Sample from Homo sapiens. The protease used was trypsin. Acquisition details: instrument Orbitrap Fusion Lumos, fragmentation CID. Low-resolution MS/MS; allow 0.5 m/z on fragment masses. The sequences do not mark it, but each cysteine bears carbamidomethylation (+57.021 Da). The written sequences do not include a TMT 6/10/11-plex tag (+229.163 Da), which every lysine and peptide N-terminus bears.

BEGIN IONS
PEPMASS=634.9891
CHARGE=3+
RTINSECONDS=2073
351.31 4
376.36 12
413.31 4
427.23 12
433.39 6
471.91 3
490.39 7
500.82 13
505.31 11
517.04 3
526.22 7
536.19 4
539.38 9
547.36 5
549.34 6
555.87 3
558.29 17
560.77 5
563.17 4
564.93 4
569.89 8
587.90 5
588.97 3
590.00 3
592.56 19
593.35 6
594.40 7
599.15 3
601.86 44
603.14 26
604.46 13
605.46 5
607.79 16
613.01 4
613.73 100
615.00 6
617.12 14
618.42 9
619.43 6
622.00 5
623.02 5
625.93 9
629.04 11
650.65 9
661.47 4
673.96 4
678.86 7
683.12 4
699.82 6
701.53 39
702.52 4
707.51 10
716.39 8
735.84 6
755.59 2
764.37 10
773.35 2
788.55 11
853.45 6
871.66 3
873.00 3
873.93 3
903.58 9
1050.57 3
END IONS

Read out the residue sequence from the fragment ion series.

A precursor at m/z 634.9891 with charge 3+ means a neutral mass of 1901.945 Da.

The y-ion series, read from the C-terminus, with a start of 19.018 (water plus a proton):
y1 376.36: +357.34 = K(+229.16)
y2 505.31: +128.95 = E
y3 604.46: +99.15 = V
y4 701.53: +97.07 = P
y5 788.55: +87.02 = S
y6 903.58: +115.03 = D
y7 1050.57: +146.99 = a gap consistent with F, or M(+15.99)
Spacing between the final y ion and MH+: 852.38 = an open gap

b series, N-terminal end first, starting from the mass of a proton (1.007):
b? 716.39: +715.38 = a gap that may be E + K(+229.16), after taking off the terminal +229.16 (this step gives no order)
b? 853.45: +137.06 = H

Putting the steps together: [gap 715.38]H[gap 146.99]DSPVEK. This is not a full sequence.

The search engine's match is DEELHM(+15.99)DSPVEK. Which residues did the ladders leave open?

- (+229.16)-DEEL: calculated 715.359, observed 715.38
- M(+15.99): calculated 147.035, observed 146.99
Peptide mass: 1901.945 Da (calculated).

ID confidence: 0.99
Labelled peaks: [(601.86, "b8²⁺"), (701.53, "y4"), (558.29, "b7²⁺"), (500.82, "b6²⁺"), (604.46, "y3"), (427.23, "b5²⁺"), (376.36, "y1"), (788.55, "y5"), (505.31, "y2"), (629.04, "parent-H2O³⁺"), (764.37, "b11²⁺"), (903.58, "y6"), (650.65, "b9²⁺"), (716.39, "b4"), (594.40, "y8²⁺"), (853.45, "b5"), (605.46, "y3+i"), (702.52, "y4+i"), (1050.57, "y7")]